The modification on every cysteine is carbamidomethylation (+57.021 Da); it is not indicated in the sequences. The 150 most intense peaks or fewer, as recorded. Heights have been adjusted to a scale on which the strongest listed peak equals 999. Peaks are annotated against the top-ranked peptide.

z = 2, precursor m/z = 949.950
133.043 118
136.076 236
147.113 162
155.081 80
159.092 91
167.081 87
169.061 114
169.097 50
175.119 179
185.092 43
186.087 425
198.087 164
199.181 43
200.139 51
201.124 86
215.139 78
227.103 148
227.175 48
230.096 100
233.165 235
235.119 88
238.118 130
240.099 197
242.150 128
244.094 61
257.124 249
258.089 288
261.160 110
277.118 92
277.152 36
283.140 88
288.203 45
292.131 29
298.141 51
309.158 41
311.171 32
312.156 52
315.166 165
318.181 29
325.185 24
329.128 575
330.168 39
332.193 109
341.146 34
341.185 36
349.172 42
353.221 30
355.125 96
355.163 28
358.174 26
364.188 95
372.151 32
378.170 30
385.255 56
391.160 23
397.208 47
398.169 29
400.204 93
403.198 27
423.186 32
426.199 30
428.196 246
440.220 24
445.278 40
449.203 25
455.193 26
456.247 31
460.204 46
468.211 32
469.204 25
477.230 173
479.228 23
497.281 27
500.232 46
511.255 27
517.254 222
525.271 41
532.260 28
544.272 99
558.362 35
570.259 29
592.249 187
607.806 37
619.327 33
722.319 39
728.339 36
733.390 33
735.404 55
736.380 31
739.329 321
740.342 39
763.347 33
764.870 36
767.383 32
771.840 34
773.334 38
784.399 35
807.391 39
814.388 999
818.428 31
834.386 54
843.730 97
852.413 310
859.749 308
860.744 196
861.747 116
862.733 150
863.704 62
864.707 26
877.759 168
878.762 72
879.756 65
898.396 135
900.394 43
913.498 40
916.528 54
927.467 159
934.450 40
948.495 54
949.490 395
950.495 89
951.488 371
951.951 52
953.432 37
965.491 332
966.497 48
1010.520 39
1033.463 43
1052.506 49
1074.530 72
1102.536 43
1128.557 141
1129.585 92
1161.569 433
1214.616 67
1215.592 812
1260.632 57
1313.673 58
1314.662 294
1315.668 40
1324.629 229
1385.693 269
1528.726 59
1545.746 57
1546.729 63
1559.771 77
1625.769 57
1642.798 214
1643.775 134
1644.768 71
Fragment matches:
mz,ion
147.113,y1
349.172,y3
477.230,y4
739.329,y6
852.413,y7
965.491,y8
1128.557,y9
1215.592,y10
1314.662,y11
1385.693,y12
1642.798,y14
186.087,b2
257.124,b3
460.204,y4-NH3
1625.769,y14-NH3
169.061,b2-NH3
240.099,b3-NH3
329.128,int(APC)
364.188,int(SYL)
391.160,int(FDQ)
428.196,int(PCAV)
133.043,C(cam) immonium
136.076,Y immonium
966.497,y8 iso1
1315.668,y11 iso1
Call: NAAPCAVSYLLFDQSDK
Posterior probability: 99%
Molecular formula: C83H127N21O28S
Monoisotopic mass: 1897.8880 Da
Matched intensity: 34%
Bonds covered: 12 of 16
Measured neutral mass: 1897.885 Da
Order not shown by the fragments: N1-A2, P4-C5, F12-D13, S15-D16

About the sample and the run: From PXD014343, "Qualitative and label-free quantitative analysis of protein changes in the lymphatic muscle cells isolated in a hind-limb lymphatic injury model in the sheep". Taxon: Ovis aries. The sample: material: primary lymphatic muscle cells (cultured); medium: DMEM high glucose with 10% fetal bovine serum; pooling: cells pooled from three sheep by leg of origin. Proteolysis was carried out with trypsin. Analysis was carried out on Q Exactive.